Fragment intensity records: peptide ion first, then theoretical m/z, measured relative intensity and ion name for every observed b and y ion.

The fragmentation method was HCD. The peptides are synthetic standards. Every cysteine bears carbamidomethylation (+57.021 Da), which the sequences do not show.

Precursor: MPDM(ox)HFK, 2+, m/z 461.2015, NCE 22
147.1128	5	y1
229.1005	4	b2
294.1812	6	y2
344.1275	3	b3
347.1549	6	y5(2+)
395.6812	100	y6(2+)
431.2401	2	y3
578.2755	5	y4
628.2218	5	b5
693.3025	16	y5
775.2902	6	b6
790.3552	75	y6

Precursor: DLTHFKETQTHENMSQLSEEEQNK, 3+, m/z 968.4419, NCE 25
669.8255	100	b11(2+)
734.3468	100	b12(2+)
791.3682	100	b13(2+)
856.8885	100	b14(2+)
863.3741	100	y7
964.4338	100	b16(2+)
1020.9758	100	b17(2+)
1145.5162	50	y19(2+)

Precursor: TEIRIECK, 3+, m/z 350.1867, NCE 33
147.1128	35	y1
231.0975	11	b2
307.1435	67	y2
344.1816	3	b3
353.1892	11	y5(2+)
409.7313	100	y6(2+)
436.1860	9	y3
474.2526	57	y7(2+)
549.2701	14	y4
613.3668	22	b5
705.3712	15	y5

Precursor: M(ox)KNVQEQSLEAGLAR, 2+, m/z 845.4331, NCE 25
175.1190	22	y1
246.1561	11	y2
276.1376	67	b2
390.1806	33	b3
416.2616	33	y4
487.2987	44	y5
489.2490	44	b4
616.3413	33	y6
617.3076	22	b5
729.4254	22	y7
746.3502	22	b6
816.4574	44	y8
874.4088	11	b7
944.5160	44	y9
1073.5586	78	y10
1201.6172	100	y11
1300.6855	44	y12
1414.7285	89	y13

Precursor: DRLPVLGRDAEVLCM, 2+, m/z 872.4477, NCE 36
150.0583	3	y1
272.1353	55	b2
310.0890	60	y2
385.2194	17	b3
423.1730	9	y3
454.2773	20	b8(2+)
482.2722	1	b4
511.7907	65	b9(2+)
522.2415	1	y4
547.3093	5	b10(2+)
581.3406	10	b5
611.8306	36	b11(2+)
661.3647	12	b12(2+)
694.4246	11	b6
717.9068	14	b13(2+)
722.3212	2	y6
751.4461	4	b7
797.9221	11	b14(2+)
814.9342	100	y14(2+)
907.5472	2	b8
1022.5742	3	b9
1050.4707	3	y9
1163.5547	4	y10
1262.6232	1	y11
1359.6759	9	y12

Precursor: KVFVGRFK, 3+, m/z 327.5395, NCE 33
147.1128	7	y1
228.1707	2	b2
254.1555	1	y4(2+)
294.1812	9	y2
303.6897	7	y5(2+)
375.2391	4	b3
377.2239	8	y6(2+)
426.7581	1	y7(2+)
450.2823	3	y3
507.3038	100	y4
606.3722	97	y5
753.4406	41	y6